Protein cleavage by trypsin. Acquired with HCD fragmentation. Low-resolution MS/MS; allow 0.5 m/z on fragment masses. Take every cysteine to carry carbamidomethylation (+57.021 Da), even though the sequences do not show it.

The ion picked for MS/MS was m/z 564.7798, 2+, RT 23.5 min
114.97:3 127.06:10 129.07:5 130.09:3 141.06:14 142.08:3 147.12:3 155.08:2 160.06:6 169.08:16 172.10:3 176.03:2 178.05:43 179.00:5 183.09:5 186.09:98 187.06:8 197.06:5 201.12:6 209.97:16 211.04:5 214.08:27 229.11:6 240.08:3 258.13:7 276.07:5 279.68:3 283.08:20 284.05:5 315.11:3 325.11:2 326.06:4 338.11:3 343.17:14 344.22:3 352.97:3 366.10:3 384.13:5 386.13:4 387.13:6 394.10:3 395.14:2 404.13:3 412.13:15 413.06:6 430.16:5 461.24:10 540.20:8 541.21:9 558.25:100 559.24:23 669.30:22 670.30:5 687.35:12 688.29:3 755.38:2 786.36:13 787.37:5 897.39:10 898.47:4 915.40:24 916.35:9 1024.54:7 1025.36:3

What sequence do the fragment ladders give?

A precursor at m/z 564.7798 with charge 2+ means a neutral mass of 1127.545 Da.

y ladder, read from the C-terminal end, beginning with water plus a proton (19.018):
y1 147.12: +128.10 = K/Q
y2 276.07: +128.95 = E
y3 404.13: +128.06 = K/Q
y4 461.24: +57.11 = G
y5 558.25: +97.01 = P
y6 687.35: +129.10 = E
y7 786.36: +99.01 = V
y8 915.40: +129.04 = E
Delta (MH+ - last y): 213.15 = a gap consistent with G + R, or N + V

Start at 1.007 (a proton) and follow the b series from the N-terminus:
b2 214.08: +213.07 = a gap consistent with G + R, or N + V
b3 343.17: +129.09 = E

These singly charged ions give only part of the sequence: [gap 213.07]EVEPG(K/Q)E(K/Q).

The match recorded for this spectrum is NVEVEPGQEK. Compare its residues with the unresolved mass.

The gap of 213.07 is NV, calculated 213.111.
Whole peptide: calculated 1127.546 Da, measured 1127.545.

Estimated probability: 99%
Fragment matches:
147.12: y1
276.07: y2
404.13: y3
461.24: y4
558.25: y5
279.68: y5++
687.35: y6
786.36: y7
915.40: y8
214.08: b2
343.17: b3
129.07: y1-H2O
258.13: y2-H2O
386.13: y3-H2O
387.13: y3-NH3
540.20: y5-H2O
541.21: y5-NH3
669.30: y6-H2O
897.39: y8-H2O
197.06: b2-NH3
325.11: b3-H2O
326.06: b3-NH3
186.09: a2
315.11: a3
559.24: y5 M+1
688.29: y6 M+1
787.37: y7 M+1
916.35: y8 M+1